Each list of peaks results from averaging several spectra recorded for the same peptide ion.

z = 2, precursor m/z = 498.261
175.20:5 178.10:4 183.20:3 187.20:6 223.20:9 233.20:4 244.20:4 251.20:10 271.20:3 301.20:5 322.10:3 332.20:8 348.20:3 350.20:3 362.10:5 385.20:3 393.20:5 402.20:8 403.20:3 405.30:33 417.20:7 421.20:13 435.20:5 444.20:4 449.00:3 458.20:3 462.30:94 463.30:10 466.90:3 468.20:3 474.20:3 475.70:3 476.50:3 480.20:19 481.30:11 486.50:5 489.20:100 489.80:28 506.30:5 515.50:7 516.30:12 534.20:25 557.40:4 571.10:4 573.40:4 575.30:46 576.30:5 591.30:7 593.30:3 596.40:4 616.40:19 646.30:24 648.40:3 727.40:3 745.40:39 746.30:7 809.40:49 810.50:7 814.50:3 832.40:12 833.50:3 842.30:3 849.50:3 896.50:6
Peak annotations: {"y3": 348.20, "y5": 462.30, "y6": 575.30, "y7": 646.30, "y8": 809.40, "y9": 896.50, "b2": 187.20, "b3": 350.20, "b4": 421.20, "b5": 534.20, "b6": 591.30, "b7": 648.40, "b9": 849.50, "y5-H2O": 444.20, "b3-H2O": 332.20, "b5-H2O": 516.30, "b9-NH3": 832.40, "a3": 322.10, "a4": 393.20, "a5": 506.30, "y4 or y8(2+)": 405.30, "prec-H2O(2+)": 489.20, "y5+i": 463.30, "y6+i": 576.30, "y8+i": 810.50, "b9-NH3+i": 833.50}
Peptide candidates:
- VSYAIGGNSK: firm
Formula: C43H70N12O15
Matched intensity: 65%
Bond coverage: 8 of 9
Source protein: ATP-dependent RNA helicase mss116, mitochondrial (mss116, O13622)
Location: 143-152
Organism: Schizosaccharomyces pombe
Order not fixed by the main ion series: N8-S9

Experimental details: The sample derives from Schizosaccharomyces pombe. The experiment used CID for fragmentation. Expect fragment mass errors of up to 0.5 m/z.